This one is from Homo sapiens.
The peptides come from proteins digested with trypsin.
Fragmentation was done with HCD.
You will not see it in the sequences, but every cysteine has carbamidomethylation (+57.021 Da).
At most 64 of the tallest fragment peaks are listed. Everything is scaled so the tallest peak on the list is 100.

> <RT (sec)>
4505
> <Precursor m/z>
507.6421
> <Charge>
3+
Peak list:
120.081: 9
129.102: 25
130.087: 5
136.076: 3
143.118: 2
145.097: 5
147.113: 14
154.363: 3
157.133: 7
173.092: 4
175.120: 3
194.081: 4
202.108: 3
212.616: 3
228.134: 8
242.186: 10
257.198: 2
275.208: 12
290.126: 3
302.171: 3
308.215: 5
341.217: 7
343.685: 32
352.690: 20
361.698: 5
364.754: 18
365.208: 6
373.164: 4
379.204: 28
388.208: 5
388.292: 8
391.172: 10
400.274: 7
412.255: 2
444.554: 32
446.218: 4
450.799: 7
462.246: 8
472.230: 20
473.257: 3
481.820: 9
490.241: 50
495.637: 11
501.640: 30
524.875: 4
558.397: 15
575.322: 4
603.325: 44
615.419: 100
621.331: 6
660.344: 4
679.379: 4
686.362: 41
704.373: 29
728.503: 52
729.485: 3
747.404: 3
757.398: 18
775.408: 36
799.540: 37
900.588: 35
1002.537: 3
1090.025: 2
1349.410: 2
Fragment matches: y1 at 147.113, y2 at 275.208, y3 at 388.292, y5 at 558.397, y6 at 615.419, y6++ at 308.215, y7 at 728.503, y7++ at 364.754, y8 at 799.540, y8++ at 400.274, y9 at 900.588, y9++ at 450.799, b6 at 621.331, b7++ at 361.698, y1-H2O at 129.102, y1-NH3 at 130.087, y2-H2O at 257.198, b3-H2O at 290.126, b4-H2O at 391.172, b5-H2O at 490.241, b6-H2O at 603.325, b7-H2O at 704.373, b7-H2O++ at 352.690, b8-H2O at 775.408, b8-H2O++ at 388.208, b10-H2O++ at 473.257, b11-H2O at 1002.537, precursor-H2O+++ at 501.640, internal AT-CO at 145.097, internal AT at 173.092, internal LGG at 228.134, internal LK at 242.186, internal LGGI at 341.217
Assignment: [+42.0106]-HGATVLTALGGILKK - high
Precursor mass error: -2.7 ppm
Matched intensity: 69%
Source protein: Myoglobin (MB, P02144)
Position in protein: 65-79
Observed mass: 1519.904 Da
Order not shown by the fragments: H1-L6, G11-I12